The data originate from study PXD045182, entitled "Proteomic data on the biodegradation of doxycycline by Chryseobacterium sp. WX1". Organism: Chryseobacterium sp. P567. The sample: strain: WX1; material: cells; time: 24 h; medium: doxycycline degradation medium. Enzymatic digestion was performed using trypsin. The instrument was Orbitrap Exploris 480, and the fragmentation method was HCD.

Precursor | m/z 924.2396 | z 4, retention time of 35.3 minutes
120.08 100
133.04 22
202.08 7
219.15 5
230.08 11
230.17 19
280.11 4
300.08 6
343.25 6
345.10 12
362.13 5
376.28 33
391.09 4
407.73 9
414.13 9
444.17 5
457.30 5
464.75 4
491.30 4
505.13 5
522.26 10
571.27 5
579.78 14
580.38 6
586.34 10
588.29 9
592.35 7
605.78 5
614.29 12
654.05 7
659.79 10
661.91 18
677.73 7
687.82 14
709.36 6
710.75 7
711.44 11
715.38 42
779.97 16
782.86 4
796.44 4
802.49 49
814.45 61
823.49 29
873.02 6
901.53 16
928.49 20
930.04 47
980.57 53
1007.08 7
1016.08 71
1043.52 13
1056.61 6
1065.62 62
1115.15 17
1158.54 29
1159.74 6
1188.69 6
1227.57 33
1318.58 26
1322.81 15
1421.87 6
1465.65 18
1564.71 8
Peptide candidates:
* (+229.16)-INEEVNDDC(+57.02)FVVATGGVSHVYK(+229.16)PLTDK(+229.16) (prob. 99%)
Modifications: a TMT 6/10/11-plex tag on the N-terminus, carbamidomethylation on C9, a TMT 6/10/11-plex tag on K22 and a TMT 6/10/11-plex tag on K27 | Elemental formula: C155[13C]12H264N37[15N]3O51S | Calculated mass: 3692.9328 Da | Mass error: -1.0 ppm | Backbone bonds with an ion: 25 of 26 | Protein match: Type III pantothenate kinase (coaX, A0A411DRJ1) | Position in protein: 206-232
Assigned peaks: Imm-F at 120.08 | y15++ at 1016.08 | y16++ at 1065.62 | b5 at 814.45 | y14++ at 980.57 | y5 at 802.49 | y13++ at 930.04 | b4 at 715.38 | y1 at 376.28 | b8 at 1158.54 | y10++ at 823.49 | b9 at 1318.58 | Imm-C(cam) at 133.04 | b6 at 928.49 | tag ion at 230.17 | y7++ at 661.91 | b10 at 1465.65 | y17++ at 1115.15 | y9++ at 779.97 | y12++ at 901.53 | y7 at 1322.81 | b7 at 1043.52 | internal NDD at 345.10 | y8++ at 711.44 | internal ND at 230.08 | b3 at 586.34 | b11 at 1564.71 | y3 at 592.35 | y15-H2O++ at 1007.08 | y15+++ at 677.73 | y16+++ at 710.75 | y14+++ at 654.05 | y16-H2O++ at 1056.61 | y6 at 1159.74 | y11++ at 873.02 | y6++ at 580.38 | y18++ at 1188.69 | y8 at 1421.87 | b1 at 343.25 | internal NDDC(+57.02) at 505.13 | b2 at 457.30 | internal VNDD at 444.17 | internal DDC(+57.02) at 391.09 | y2 at 491.30 | b5-H2O at 796.44